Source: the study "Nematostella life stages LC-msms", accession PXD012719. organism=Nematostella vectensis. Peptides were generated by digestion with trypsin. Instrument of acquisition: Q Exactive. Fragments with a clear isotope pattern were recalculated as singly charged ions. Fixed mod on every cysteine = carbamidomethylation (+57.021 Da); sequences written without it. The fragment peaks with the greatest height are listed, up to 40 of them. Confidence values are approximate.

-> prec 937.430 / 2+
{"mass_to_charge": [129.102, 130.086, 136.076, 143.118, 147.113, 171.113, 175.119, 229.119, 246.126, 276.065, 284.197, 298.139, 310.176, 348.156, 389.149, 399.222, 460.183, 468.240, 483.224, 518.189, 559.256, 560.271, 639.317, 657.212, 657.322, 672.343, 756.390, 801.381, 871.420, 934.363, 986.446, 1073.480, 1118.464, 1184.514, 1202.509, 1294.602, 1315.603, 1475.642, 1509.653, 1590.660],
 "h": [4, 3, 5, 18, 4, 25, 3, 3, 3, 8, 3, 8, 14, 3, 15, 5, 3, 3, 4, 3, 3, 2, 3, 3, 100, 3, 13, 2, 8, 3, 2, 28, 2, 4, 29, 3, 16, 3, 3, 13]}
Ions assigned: {"y1 +K": 147.113, "y2 +Y": 310.176, "y4 +SY": 560.271, "y5 +P": 657.322, "y6 +V": 756.390, "y7 +D": 871.420, "y8 +D": 986.446, "y9 +S": 1073.480, "y10 +E": 1202.509, "y11 +L": 1315.603, "y12 +C": 1475.642, "y13 +D": 1590.660, "b2 +AV": 171.113, "b3 +I": 284.197, "b4 +D": 399.222, "b5 +C": 559.256, "b6 +L": 672.343, "b7 +E": 801.381, "b10 +SDD": 1118.464, "y1-H2O": 129.102, "y1-NH3": 130.086, "y5-H2O": 639.317, "y10-H2O": 1184.514, "a2": 143.118, "int. ID": 229.119, "int. DC": 276.065, "int. PSY": 348.156, "int. IDC": 389.149, "int. DCLE": 518.189, "Imm-Y": 136.076}
Suggested sequence: AVIDCLESDDVPSYYK
P(correct): 0.99
Mods: only the fixed ones
Chemical formula: C82H124N18O30S
Calculated monoisotopic mass: 1872.8451 Da
Matched intensity: 91%
Backbone bonds with an ion: 13 of 15
Protein match: Trimethyllysine dioxygenase, mitochondrial (NEMVEDRAFT_v1g122521, A7SLB9)
Position in protein: 268-283
Taxon: Nematostella vectensis
Neutral mass: 1872.845 Da
Order taken from the database: A1-V2, S13-Y14